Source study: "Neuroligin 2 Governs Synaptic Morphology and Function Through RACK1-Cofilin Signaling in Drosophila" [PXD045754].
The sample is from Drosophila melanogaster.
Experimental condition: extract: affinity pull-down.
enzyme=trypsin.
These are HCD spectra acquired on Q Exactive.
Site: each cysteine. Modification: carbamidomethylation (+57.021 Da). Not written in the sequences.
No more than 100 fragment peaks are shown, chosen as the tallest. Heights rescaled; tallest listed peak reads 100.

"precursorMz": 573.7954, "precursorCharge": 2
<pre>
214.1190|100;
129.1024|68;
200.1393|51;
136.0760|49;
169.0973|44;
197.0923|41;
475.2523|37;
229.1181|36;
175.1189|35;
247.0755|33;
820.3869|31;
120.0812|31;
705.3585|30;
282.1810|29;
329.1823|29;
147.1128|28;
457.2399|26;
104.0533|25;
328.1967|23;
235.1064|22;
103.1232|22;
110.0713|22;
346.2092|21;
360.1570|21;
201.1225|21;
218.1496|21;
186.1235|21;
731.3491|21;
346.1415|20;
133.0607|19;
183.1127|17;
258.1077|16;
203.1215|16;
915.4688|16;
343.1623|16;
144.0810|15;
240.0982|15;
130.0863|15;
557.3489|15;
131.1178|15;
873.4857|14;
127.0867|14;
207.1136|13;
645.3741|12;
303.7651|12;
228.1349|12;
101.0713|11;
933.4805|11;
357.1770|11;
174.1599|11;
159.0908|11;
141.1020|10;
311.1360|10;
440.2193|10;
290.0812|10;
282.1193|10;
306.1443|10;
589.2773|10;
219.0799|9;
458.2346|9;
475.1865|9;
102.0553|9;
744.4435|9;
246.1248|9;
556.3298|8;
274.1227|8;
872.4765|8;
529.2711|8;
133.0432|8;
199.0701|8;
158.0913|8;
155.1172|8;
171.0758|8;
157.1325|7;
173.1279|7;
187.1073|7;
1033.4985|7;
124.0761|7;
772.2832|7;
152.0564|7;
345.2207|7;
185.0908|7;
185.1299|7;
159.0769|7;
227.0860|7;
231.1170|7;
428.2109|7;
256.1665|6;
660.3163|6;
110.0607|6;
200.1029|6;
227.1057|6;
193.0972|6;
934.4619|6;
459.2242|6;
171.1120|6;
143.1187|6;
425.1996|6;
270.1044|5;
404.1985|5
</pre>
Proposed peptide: VNIDMVEQAK [firm, 99%]
Formula: C48H83N13O17S; Error: +1.0 ppm; Bond coverage: 7 of 9; Source protein: V-type proton ATPase subunit C (Vha44, Q9V7N5); Order taken from the database: V1-N2, M5-V6
Assigned peaks:
214.1190 → b2
129.1024 → y1-H2O
200.1393 → y2-H2O
197.0923 → b2-NH3
475.2523 → y4
820.3869 → y7
705.3585 → y6
329.1823 → y3-NH3
147.1128 → y1
457.2399 → y4-H2O
104.0533 → imm M
328.1967 → y3-H2O
346.2092 → y3
360.1570 → int(IDM)
201.1225 → y2-NH3
218.1496 → y2
186.1235 → a2
346.1415 → int(DMV)
915.4688 → y8-H2O
343.1623 → int(NID)
130.0863 → y1-NH3
101.0713 → imm Q
933.4805 → y8
357.1770 → int(VEQ)
458.2346 → y8-H2O²⁺
475.1865 → int(DMVE)
102.0553 → imm E
428.2109 → int(VEQA)
459.2242 → int(IDMV)
425.1996 → b4-NH3